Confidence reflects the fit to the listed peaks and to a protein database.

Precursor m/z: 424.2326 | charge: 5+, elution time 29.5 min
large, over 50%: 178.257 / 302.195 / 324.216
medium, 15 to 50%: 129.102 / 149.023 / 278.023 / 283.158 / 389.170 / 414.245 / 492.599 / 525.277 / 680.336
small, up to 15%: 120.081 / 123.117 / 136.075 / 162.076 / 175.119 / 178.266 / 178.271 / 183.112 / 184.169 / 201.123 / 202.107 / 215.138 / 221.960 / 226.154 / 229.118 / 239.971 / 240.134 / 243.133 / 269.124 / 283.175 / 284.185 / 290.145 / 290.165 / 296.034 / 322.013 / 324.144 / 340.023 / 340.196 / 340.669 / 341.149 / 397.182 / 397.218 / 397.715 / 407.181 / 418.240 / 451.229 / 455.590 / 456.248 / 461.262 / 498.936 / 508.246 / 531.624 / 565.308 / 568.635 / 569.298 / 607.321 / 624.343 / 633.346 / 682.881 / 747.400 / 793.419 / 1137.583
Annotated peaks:
120.081: F immonium
175.119: y1
226.154: b2
269.124: internal PGGG
283.158: y4++
283.175: b3
290.145: y2
340.196: b4
340.669: y5++
397.182: internal PGGGQ
397.218: b5
418.240: y3
455.590: y11+++
461.262: y7++
508.246: b6-NH3
525.277: b6
531.624: y13+++
565.308: y4
569.298: y9++
607.321: b7-NH3
624.343: b7
633.346: y10++
680.336: y5
682.881: y11++
747.400: y12++
793.419: y6
1137.583: y9
Peptide: KPGGGQVEVKSEKLDFKDR [0.99]
Modifications: none
Molecular formula: C92H153N27O30
Calculated monoisotopic mass: 2116.1277 Da
Share of listed intensity explained: 29%
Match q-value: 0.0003
Protein match: Microtubule-associated protein tau (MAPT, P10636)
Protein positions: 648-666
Organism: Homo sapiens
Observed mass: 2116.127 Da

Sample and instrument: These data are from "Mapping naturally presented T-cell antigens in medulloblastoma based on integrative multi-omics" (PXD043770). Derived from Homo sapiens. Peptides analyzed as is, no protease digest. For these measurements the instrument was Orbitrap Fusion Lumos and fragmentation was done by HCD.